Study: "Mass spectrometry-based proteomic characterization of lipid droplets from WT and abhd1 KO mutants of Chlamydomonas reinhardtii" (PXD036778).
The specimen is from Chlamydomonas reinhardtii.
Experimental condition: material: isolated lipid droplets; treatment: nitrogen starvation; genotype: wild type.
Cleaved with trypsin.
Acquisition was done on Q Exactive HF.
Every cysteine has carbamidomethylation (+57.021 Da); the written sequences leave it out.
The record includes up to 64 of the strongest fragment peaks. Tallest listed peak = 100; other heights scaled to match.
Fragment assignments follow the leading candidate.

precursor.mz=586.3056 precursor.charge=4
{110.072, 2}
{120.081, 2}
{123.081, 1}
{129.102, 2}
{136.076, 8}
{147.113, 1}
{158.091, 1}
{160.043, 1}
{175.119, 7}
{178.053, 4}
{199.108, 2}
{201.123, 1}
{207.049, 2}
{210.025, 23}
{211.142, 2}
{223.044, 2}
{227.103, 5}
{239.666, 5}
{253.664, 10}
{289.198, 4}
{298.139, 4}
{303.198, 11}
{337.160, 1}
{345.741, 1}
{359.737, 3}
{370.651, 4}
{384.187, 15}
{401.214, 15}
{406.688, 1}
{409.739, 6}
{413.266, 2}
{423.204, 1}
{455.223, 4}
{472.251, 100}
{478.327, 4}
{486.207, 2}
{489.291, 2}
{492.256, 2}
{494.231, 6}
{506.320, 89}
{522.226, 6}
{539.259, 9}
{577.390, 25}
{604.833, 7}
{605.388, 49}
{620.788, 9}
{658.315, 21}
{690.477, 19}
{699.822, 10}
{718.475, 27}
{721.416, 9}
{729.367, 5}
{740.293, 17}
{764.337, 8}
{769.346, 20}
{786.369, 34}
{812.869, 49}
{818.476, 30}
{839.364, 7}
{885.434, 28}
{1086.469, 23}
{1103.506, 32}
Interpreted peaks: y1 (175.119); y3 (401.214); y4 (472.251); y6 (658.315); y7 (786.369); y8 (885.434); y9 (1103.506); y10++ (620.788); y12++ (699.822); y13++ (764.337); y14++ (812.869); b4 (506.320); b4++ (253.664); b5 (605.388); b5++ (303.198); b6 (718.475); b6++ (359.737); y1-NH3 (158.091); y3-NH3 (384.187); y4-NH3 (455.223); y7-NH3 (769.346); b2-NH3++ (120.081); b4-NH3 (489.291); a4 (478.327); a5 (577.390); a6 (690.477); internal PE-CO (199.108); internal LP (211.142); internal PE (227.103); internal PEA (298.139); imm(H) (110.072)
Matches: {"VRLHVLPEASHW(diox)VQADAPER": "high, 90%"}
PTMs: dioxidation on W12
Chemical formula: C103H160N32O31
Monoisotopic mass: 2341.1927 Da
Error: +0.2 ppm
Bonds covered: 13 of 19
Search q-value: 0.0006
Protein's organism: Chlamydomonas reinhardtii
Neutral mass: 2341.193 Da
Order not fixed by the main ion series: V1-H4, A9-S10, A15-D16, P18-E19